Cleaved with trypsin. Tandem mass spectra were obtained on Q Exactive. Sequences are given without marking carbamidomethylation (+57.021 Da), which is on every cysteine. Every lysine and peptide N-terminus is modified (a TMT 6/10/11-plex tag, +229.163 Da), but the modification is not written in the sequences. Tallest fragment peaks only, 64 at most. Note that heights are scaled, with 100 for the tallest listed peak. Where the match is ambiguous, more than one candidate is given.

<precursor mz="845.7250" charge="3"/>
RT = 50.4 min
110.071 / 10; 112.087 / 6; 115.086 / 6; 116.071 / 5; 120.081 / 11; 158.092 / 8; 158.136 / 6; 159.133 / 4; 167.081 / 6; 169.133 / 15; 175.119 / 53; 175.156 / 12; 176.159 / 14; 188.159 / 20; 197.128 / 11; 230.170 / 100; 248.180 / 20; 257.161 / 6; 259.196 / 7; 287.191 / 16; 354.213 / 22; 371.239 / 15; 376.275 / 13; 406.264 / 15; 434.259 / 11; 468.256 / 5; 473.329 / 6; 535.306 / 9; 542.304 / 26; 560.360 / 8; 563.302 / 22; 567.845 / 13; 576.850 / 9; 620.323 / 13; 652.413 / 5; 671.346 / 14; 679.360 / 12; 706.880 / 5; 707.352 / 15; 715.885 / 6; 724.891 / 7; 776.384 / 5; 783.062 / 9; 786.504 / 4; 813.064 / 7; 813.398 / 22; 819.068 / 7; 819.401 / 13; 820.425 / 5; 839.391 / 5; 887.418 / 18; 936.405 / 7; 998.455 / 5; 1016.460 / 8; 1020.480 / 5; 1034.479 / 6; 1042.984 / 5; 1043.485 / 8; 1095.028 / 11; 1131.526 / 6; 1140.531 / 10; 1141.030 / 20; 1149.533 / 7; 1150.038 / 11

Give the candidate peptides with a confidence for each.
GFEGSCS(+79.97)QKESEEGNPVR
Posterior probability: 95%

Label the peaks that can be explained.
y1 at 175.119; y3 at 371.239; y5 at 542.304; y6 at 671.346; y8 at 887.418; y9 at 1016.460; b1 at 287.191; b2 at 434.259; b3 at 563.302; b4 at 620.323; b5 at 707.352; y1-NH3 at 158.092; y2-NH3 at 257.161; y3-NH3 at 354.213; y4-NH3 at 468.256; y9-H2O at 998.455; b7-H3PO4 at 936.405; b11-H3PO4(2+) at 819.401; a1 at 259.196; a2 at 406.264; a3 at 535.306; a5 at 679.360; p-H3PO4(3+) at 813.064; PV-CO internal at 169.133; PV internal at 197.128; immonium R-NH3 at 112.087; immonium F at 120.081; whole tag at 230.170

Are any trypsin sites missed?
The chain stayed uncut after K9, which makes 1.